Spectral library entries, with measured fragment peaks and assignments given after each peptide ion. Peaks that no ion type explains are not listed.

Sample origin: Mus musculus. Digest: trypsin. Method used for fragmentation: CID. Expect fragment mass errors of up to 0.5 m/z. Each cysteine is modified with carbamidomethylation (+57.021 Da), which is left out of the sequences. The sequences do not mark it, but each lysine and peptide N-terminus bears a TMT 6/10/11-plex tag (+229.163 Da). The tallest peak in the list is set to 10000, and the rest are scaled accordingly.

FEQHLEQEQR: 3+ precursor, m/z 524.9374
{386.29, 10000}[b4^2+] {519.24, 9272}[precursor-H2O^3+] {635.72, 9265}[b8^2+] {689.19, 8411}[y5] {634.30, 6347}[b3] {442.75, 6329}[b5^2+]
{507.29, 5316}[b6^2+] {506.30, 4792}[b2] {802.24, 4740}[y6] {303.22, 4172}[y2] {470.33, 2598}[y7^2+]
Estimated probability: 0.99

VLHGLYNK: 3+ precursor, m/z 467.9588
{375.51, 10000}[b5^2+] {318.98, 9253}[b4^2+] {457.02, 6948}[b6^2+] {653.34, 5913}[y3] {490.35, 5371}[y2] {654.45, 2947}[y3 isotope]
{579.35, 2805}[b3] {290.45, 2368}[b3^2+] {327.41, 1799}[y3^2+] {513.84, 1556}[b7^2+] {491.32, 1377}[y2 isotope] {442.20, 1166}[b2]
{636.40, 1008}[b4] {412.49, 943}[y5^2+] {580.45, 756}[b3 isotope] {823.45, 488}[y5]
Estimated probability: 0.99

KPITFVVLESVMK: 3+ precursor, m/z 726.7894
{827.67, 10000}[b11-H2O^2+] {507.18, 5591}[y2] {743.68, 4189}[b9^2+] {679.12, 4077}[b8^2+] {622.64, 3442}[b7^2+] {787.17, 3093}[b10^2+]
{376.25, 2393}[y1] {902.28, 2168}[b12^2+] {693.19, 1622}[y4] {720.92, 1554}[precursor-H2O^3+] {822.22, 1237}[y5] {836.37, 1185}[b11^2+]
{508.25, 1122}[y2 isotope] {606.21, 1099}[y3] {572.90, 1029}[b6^2+] {691.43, 823}[y10^2+] {377.22, 790}[y1 isotope]
Estimated probability: 0.99

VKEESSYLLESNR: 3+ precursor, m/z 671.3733
{665.63, 10000}[precursor-H2O^3+] {819.09, 8401}[b10^2+] {697.95, 6099}[b8^2+] {376.20, 3435}[y3] {618.25, 1904}[y5] {842.63, 1560}[y12^2+]
{559.90, 1353}[b6^2+]
Estimated probability: 0.99